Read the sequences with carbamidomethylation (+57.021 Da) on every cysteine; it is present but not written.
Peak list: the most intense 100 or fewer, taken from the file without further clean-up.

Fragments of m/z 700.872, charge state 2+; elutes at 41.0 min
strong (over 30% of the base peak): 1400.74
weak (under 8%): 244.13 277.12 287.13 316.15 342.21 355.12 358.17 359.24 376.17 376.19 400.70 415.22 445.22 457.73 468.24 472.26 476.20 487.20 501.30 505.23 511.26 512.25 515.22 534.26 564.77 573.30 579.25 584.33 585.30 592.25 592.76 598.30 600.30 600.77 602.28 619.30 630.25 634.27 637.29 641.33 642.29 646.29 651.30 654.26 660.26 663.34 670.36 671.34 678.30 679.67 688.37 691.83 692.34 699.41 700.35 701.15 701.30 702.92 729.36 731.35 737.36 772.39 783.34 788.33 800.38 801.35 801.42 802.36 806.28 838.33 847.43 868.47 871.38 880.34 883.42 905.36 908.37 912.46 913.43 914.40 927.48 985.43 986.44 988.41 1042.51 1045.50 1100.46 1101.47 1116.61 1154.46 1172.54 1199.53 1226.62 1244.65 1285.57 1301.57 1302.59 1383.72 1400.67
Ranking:
1) RNNVNMAIEIAR, probability 60%
Assigned peaks: [(359.24, "y3"), (1244.65, "y11"), (598.30, "b5"), (729.36, "b6"), (800.38, "b7"), (400.70, "b7²⁺"), (1042.51, "b9"), (1226.62, "b11"), (342.21, "y3-NH3"), (772.39, "a7"), (1400.74, "precursor")]
Probable co-eluting peptide: VTVDANYNFNDK (2+, m/z 700.33): b4 415.22, b6 600.30, y5 637.29, y7 914.40, y8 985.43, y9 1100.46, y10 1199.53

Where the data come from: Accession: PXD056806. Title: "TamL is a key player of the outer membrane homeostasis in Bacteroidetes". Species: Flavobacterium johnsoniae. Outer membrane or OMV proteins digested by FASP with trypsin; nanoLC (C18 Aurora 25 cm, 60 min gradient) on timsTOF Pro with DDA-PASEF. The proteins underwent trypsin digestion. Acquisition was done on timsTOF Pro.